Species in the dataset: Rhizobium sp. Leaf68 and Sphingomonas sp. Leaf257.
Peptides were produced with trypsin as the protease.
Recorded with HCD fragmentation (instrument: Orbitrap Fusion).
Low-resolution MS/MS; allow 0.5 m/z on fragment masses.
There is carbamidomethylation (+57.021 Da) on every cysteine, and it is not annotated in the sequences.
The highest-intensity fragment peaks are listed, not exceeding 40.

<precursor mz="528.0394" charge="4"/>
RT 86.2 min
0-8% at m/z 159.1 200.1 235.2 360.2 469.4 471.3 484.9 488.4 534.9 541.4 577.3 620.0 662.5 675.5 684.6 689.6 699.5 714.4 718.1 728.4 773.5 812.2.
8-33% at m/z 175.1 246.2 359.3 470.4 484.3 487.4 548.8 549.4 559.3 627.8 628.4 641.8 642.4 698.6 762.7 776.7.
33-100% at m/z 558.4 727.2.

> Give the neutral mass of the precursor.
Taking the proton mass 1.00728 off the m/z and then multiplying by 4 gives 2108.128 Da.

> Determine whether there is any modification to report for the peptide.
No modifications to list.

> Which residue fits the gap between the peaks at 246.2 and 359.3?
Taking the difference yields 113.1, in agreement with leucine or isoleucine (L/I), residue mass 113.1.

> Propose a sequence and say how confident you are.
1. FRQLLDGHEWLGVAQLAR, probability 0.99

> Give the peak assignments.
y1 at 175.1, y2 at 246.2, y3 at 359.3, y4 at 487.4, y5 at 558.4, y7 at 714.4, b6 at 773.5, b8 2+ at 484.3, b9 2+ at 548.8, b10 2+ at 641.8, b11 2+ at 698.6, b12 2+ at 727.2, b13 2+ at 776.7, b14 2+ at 812.2, y4-H2O at 469.4, y4-NH3 at 470.4, y5-NH3 at 541.4, immonium W at 159.1, y3 isotope at 360.2, y4-NH3 isotope at 471.3, y4 isotope at 488.4, y5 isotope at 559.3

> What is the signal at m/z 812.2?
That peak, m/z 812.2, is b14 2+: the first 14 residues (FRQLLDGHEWLGVA), charge 2+.

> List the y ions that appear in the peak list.
y1, y2, y3, y4, y5 and y7.